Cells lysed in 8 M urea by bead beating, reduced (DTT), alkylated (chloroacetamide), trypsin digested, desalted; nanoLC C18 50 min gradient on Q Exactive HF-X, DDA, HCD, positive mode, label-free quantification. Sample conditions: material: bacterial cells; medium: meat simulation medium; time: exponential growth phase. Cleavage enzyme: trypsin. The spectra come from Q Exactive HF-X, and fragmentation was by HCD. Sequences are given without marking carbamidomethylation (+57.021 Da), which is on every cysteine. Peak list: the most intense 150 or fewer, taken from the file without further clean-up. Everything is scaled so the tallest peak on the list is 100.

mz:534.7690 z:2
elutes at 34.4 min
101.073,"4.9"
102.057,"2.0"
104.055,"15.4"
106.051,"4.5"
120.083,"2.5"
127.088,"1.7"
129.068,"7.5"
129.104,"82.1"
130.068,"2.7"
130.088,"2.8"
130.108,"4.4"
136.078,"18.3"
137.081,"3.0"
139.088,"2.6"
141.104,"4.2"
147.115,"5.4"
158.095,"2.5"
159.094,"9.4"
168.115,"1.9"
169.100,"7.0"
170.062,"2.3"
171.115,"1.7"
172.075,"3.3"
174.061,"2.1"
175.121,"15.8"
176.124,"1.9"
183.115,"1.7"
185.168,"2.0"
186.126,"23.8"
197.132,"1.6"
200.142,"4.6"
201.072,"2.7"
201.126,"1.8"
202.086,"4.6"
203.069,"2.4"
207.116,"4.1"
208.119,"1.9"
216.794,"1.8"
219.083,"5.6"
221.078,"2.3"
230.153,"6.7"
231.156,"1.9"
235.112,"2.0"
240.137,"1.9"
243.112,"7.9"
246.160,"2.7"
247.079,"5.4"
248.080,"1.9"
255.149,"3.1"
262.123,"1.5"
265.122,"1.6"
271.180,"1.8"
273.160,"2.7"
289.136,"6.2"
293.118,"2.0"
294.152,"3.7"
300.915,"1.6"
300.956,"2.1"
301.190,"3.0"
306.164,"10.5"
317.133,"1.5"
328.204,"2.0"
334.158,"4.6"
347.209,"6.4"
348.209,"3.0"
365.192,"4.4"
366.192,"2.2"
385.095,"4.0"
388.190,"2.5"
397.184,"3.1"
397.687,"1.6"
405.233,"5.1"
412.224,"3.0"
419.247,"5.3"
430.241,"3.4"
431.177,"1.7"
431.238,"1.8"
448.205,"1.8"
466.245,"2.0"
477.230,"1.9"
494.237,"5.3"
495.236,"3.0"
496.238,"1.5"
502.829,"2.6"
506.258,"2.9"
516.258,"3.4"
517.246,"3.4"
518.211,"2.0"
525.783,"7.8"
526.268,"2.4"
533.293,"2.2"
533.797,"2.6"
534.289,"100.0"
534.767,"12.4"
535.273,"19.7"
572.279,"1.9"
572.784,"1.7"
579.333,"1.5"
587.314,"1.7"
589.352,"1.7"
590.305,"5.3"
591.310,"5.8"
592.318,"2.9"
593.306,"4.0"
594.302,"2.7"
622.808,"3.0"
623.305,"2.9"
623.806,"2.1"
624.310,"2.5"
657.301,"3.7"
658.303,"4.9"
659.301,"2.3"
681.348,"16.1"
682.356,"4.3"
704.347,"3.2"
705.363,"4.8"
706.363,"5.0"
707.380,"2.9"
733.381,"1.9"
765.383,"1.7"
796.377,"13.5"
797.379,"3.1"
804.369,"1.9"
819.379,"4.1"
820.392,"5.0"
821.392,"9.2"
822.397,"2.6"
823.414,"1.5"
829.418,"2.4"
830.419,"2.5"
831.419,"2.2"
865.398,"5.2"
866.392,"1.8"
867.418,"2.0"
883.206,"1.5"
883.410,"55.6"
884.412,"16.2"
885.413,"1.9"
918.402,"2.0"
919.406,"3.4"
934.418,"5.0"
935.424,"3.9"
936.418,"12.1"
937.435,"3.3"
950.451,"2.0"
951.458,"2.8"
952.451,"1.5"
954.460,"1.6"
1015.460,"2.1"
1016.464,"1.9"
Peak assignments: y1 175.121 | y2 306.164 | y3 405.233 | y5 681.348 | y6 796.377 | y7 883.410 | y8 2+ 506.258 | b2 186.126 | b3 273.160 | b4 388.190 | y1-NH3 158.095 | y2-NH3 289.136 | y7-H2O 865.398 | b2-H2O 168.115 | b2-NH3 169.100 | b3-H2O 255.149 | b5-H2O 517.246 | p 2+ 534.767 | imm E 102.057 | imm M 104.055 | imm F 120.083 | y1 isotope 176.124 | y5 isotope 682.356 | y6 isotope 797.379 | y7 isotope 884.412 | y7 2nd isotope 885.413
Proposed sequence: GKSDFEVMR (confident, 99%)
Formula: C45H73N13O15S | Theoretical neutral mass: 1067.5070 Da | Precursor error: +15.4 ppm | From protein: Glutamate dehydrogenase (gdhA, A0AAW9K6Q1) | Residues: 138-146 | Residues the ladder does not order: F5-E6